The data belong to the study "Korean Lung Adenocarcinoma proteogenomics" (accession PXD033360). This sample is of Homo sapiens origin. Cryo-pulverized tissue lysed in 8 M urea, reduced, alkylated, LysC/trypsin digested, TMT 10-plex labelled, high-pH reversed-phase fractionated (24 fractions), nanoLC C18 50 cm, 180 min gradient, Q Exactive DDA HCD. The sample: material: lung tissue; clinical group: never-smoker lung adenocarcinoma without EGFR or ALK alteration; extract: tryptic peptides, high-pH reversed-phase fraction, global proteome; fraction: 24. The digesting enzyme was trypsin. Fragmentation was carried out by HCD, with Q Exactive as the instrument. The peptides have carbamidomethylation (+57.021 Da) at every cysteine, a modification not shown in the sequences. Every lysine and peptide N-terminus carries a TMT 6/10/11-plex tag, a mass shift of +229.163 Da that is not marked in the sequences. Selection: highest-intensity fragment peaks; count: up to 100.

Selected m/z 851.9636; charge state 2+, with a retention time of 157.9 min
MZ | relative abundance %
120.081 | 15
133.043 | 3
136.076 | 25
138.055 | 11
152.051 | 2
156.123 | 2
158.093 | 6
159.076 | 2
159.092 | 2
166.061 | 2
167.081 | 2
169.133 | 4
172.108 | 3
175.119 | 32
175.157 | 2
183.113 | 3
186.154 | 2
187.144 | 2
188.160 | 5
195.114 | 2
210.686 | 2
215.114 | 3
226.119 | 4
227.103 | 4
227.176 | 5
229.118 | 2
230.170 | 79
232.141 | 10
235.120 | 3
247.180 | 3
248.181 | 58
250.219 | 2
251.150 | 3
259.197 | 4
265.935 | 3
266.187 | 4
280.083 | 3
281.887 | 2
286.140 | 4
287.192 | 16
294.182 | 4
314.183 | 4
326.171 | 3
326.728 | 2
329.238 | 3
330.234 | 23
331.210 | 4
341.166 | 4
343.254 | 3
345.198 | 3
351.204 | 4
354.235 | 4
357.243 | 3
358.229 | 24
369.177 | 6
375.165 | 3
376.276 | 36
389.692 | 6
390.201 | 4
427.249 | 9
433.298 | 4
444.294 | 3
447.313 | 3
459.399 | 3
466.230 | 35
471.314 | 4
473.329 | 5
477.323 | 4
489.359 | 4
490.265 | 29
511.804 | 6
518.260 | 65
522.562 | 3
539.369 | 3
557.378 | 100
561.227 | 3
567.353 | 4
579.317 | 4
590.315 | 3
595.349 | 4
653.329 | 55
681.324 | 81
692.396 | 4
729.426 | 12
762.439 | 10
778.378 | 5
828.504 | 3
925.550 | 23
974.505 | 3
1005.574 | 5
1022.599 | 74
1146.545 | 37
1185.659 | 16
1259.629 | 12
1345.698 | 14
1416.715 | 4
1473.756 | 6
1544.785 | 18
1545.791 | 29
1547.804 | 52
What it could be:
1) GACYPPVGDLLVGR | near certain, 99%
Modified residues: only the fixed ones
Calculated monoisotopic mass: 1701.9075 Da
Explained intensity: 68%
Backbone bonds with an ion: 11 of 13
Neutral mass: 1701.913 Da
Order not shown by the fragments: P6-V7, G8-D9
Peak identities: 133.043 -> C(cam) immonium | 136.076 -> Y immonium | 158.093 -> y_1-NH3 | 175.119 -> y_1 | 195.114 -> PP internal | 215.114 -> y_2-NH3 | 227.176 -> LL internal | 229.118 -> DL internal | 230.170 -> tag ion | 232.141 -> y_2 | 259.197 -> a_1 | 286.140 -> GDL internal | 287.192 -> b_1 | 294.182 -> PPV internal | 314.183 -> y_3-NH3 | 330.234 -> a_2 | 331.210 -> y_3 | 351.204 -> PPVG internal | 358.229 -> b_2 | 369.177 -> PVGD internal | 444.294 -> y_4 | 466.230 -> PPVGD internal | 490.265 -> a_3 | 511.804 -> y_10^2+ | 518.260 -> b_3 | 557.378 -> y_5 | 579.317 -> PPVGDL internal | 595.349 -> PVGDLL internal | 653.329 -> a_4 | 681.324 -> b_4 | 729.426 -> y_7 | 778.378 -> b_5 | 925.550 -> y_9 | 974.505 -> b_7 | 1005.574 -> y_10-NH3 | 1022.599 -> y_10 | 1146.545 -> b_9 | 1185.659 -> y_11 | 1259.629 -> b_10 | 1345.698 -> y_12